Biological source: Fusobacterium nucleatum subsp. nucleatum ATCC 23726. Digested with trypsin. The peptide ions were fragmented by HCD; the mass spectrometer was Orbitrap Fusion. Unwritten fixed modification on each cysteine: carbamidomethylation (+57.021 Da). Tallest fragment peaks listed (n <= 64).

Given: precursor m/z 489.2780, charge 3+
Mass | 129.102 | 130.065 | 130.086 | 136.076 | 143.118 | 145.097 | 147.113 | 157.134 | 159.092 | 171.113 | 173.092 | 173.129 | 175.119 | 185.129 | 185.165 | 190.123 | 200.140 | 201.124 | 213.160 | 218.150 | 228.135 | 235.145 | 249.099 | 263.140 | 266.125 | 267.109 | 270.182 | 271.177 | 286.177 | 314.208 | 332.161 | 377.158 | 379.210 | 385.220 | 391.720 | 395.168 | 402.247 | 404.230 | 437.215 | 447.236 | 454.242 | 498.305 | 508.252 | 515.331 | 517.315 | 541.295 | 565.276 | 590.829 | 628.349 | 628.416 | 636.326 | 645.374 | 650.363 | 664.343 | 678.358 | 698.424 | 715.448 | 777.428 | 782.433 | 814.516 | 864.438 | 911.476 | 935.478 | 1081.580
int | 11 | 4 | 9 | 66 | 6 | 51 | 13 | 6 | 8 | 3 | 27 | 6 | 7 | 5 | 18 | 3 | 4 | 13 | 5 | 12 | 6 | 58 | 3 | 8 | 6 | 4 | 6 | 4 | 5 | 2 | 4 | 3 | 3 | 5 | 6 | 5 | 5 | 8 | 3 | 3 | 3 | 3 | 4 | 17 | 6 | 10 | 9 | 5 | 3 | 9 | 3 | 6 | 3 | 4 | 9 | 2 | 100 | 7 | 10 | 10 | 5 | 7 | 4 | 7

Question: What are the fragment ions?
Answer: 147.113 (y1 +K), 218.150 (y2 +A), 404.230 (y3 +W), 517.315 (y4 +L), 645.374 (y5 +Q), 782.433 (y6 +H), 391.720 (y6^2), 911.476 (y7 +E), 1081.580 (y9 +GL), 541.295 (y9^2), 590.829 (y10^2 +V), 173.092 (b2 +TA), 286.177 (b3 +L), 129.102 (y1-H2O), 130.086 (y1-NH3), 200.140 (y2-H2O), 201.124 (y2-NH3), 628.349 (y5-NH3), 447.236 (y7-H2O^2), 145.097 (a2), 270.182 (internal LVG), 377.158 (internal EHQ-H2O), 379.210 (internal HQL), 395.168 (internal EHQ), 437.215 (internal GLEH), 508.252 (internal LEHQ), 159.092 (W immonium)

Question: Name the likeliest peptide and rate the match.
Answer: TALVGLEHQLWAK
Conf.: 99%
Further peaks fit a co-eluting peptide: YVSILNLR (2+), giving 175.119 (y1), 263.140 (b2), 402.247 (y3), 515.331 (y4), 628.416 (y5), 715.448 (y6), 814.516 (y7)